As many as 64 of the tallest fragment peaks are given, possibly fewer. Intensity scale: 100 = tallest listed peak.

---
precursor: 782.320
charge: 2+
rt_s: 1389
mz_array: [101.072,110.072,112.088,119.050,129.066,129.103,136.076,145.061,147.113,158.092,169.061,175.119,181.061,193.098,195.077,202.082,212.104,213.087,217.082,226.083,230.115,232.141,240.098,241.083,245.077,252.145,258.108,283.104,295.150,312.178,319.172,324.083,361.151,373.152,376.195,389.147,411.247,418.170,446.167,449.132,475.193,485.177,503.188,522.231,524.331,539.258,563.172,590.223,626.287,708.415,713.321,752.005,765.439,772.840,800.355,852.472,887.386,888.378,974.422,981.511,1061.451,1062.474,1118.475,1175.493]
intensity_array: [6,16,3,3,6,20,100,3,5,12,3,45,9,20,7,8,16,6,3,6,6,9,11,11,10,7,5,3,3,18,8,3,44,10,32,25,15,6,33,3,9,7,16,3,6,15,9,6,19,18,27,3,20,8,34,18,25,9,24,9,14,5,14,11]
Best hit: (pyro)-QGGYGGSSSSSSYGSGR
Confidence: 0.99
Mods: cyclisation to pyroglutamate on the N-terminus
Formula: C62H90N20O28
Theoretical neutral mass: 1562.6233 Da
Backbone bonds with an ion: 15 of 16
Measured neutral mass: 1562.625 Da
Stretches of unproven order: Q1-G2
Identified fragments: 101.07 -> imm(Q); 112.09 -> imm(R-NH3); 136.08 -> imm(Y); 145.06 -> int. GS; 158.09 -> y1-NH3; 169.06 -> b2; 175.12 -> y1; 202.08 -> int. GGS; 226.08 -> b3; 232.14 -> y2; 319.17 -> y3; 361.15 -> a4; 376.20 -> y4; 389.15 -> b4; 418.17 -> a5; 446.17 -> b5; 475.19 -> a6; 485.18 -> b6-H2O; 503.19 -> b6; 522.23 -> y5-NH3; 539.26 -> y5; 590.22 -> b7; 626.29 -> y6; 713.32 -> y7; 800.36 -> y8; 887.39 -> y9; 974.42 -> y10; 1061.45 -> y11; 1118.48 -> y12; 1175.49 -> y13

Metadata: Species sampled: Homo sapiens. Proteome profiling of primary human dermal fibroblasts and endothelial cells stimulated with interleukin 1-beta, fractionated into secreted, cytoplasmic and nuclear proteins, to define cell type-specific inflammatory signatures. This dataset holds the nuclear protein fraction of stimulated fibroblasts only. Experimental condition: material: fibroblast cells; treatment: interleukin 1-beta; extract: nuclear protein fraction; method: data-dependent LC-MS/MS, Q Exactive, label-free. Fragment ions were generated by HCD.